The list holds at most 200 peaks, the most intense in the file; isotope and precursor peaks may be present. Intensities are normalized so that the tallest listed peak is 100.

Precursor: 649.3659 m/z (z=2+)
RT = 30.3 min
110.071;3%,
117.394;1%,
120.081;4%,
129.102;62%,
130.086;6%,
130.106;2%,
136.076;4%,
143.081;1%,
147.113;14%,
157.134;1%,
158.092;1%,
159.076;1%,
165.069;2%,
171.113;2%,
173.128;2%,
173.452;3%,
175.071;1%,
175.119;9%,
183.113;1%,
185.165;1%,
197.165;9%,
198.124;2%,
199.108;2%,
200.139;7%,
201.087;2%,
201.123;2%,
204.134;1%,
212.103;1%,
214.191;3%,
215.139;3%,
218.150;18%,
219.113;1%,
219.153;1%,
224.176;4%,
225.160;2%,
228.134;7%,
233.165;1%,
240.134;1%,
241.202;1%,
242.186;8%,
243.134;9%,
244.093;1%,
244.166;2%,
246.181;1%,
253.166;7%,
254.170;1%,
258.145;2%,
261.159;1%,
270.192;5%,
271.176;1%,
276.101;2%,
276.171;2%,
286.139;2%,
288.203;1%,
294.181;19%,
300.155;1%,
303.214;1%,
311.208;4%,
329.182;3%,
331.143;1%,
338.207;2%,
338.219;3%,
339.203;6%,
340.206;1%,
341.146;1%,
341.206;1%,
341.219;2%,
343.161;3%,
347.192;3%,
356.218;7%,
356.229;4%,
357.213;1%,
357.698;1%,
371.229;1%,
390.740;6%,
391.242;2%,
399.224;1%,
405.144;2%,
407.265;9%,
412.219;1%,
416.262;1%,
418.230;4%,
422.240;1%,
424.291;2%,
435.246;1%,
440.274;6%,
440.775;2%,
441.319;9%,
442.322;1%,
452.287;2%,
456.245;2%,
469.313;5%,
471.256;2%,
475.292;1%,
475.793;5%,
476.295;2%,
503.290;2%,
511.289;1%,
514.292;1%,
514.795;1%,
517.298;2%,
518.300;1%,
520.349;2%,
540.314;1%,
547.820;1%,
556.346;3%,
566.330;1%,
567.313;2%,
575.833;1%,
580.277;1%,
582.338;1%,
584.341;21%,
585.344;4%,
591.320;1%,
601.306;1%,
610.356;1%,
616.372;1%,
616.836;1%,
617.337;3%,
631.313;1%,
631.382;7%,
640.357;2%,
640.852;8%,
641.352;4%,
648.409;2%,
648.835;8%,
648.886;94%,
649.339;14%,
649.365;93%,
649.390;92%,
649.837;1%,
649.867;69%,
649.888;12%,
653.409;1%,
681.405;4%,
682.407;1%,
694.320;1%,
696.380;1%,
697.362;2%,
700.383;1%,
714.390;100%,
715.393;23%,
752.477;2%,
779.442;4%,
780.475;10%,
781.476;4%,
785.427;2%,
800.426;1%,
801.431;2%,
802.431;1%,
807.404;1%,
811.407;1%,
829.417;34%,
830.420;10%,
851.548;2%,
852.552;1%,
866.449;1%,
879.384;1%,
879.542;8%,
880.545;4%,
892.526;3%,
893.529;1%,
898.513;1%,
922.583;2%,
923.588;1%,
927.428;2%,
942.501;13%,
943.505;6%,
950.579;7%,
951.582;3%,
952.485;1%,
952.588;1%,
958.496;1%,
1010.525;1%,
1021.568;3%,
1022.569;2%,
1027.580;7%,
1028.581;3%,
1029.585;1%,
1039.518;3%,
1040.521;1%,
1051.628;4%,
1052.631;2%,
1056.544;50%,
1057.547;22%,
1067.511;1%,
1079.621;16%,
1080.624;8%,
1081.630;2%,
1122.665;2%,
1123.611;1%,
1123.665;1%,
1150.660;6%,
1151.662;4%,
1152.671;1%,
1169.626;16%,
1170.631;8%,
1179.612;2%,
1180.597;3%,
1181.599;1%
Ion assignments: 175.119 = y1 +R, 288.203 = y2 +I, 416.262 = y4 +GA, 503.290 = y5 +S, 617.337 = y6 +N, 714.390 = y7 +P, 357.698 = y7++, 829.417 = y8 +D, 942.501 = y9 +I, 1056.544 = y10 +N, 1169.626 = y11 +I, 242.186 = b2 +KI, 356.229 = b3 +N, 469.313 = b4 +I, 584.341 = b5 +D, 1010.525 = b10, 1123.611 = b11 +I, 158.092 = y1-NH3, 270.192 = y2-H2O, 271.176 = y2-NH3, 696.380 = y7-H2O, 697.362 = y7-NH3, 811.407 = y8-H2O, 1039.518 = y10-NH3, 224.176 = b2-H2O, 225.160 = b2-NH3, 338.219 = b3-H2O, 339.203 = b3-NH3, 452.287 = b4-NH3, 566.330 = b5-H2O, 567.313 = b5-NH3, 214.191 = a2, 441.319 = a4, 556.346 = a5, 640.357 = p-H2O++, 640.852 = p-NH3++, 649.365 = p++, 200.139 = internal-IN-CO, 212.103 = internal-PN, 228.134 = internal-IN, 329.182 = internal-SGAI, 341.219 = internal-INI, 343.161 = internal-NID, 456.245 = internal-INID, 340.206 = b3-NH3 isotope, 442.322 = a4 isotope, 585.344 = b5 isotope, 641.352 = p-NH3++ isotope, 649.867 = p++ isotope, 715.393 = y7 isotope, 830.420 = y8 isotope, 943.505 = y9 isotope, 1040.521 = y10-NH3 isotope, 1057.547 = y10 isotope, 1170.631 = y11 isotope
Candidate sequences:
1) KINIDPNSGAIR [confident]
Modified residues: none
Calculated monoisotopic mass: 1296.7150 Da
Precursor error: +1.7 ppm
Backbone bonds with an ion: 10 of 11
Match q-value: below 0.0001
Residues the ladder does not order: G9-A10

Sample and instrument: Species in the dataset: Sulfurospirillum multivorans and Sulfurospirillum cavolei NBRC 109482. Digestion was done with trypsin. The instrument in this experiment was Orbitrap Fusion; ions were fragmented by HCD.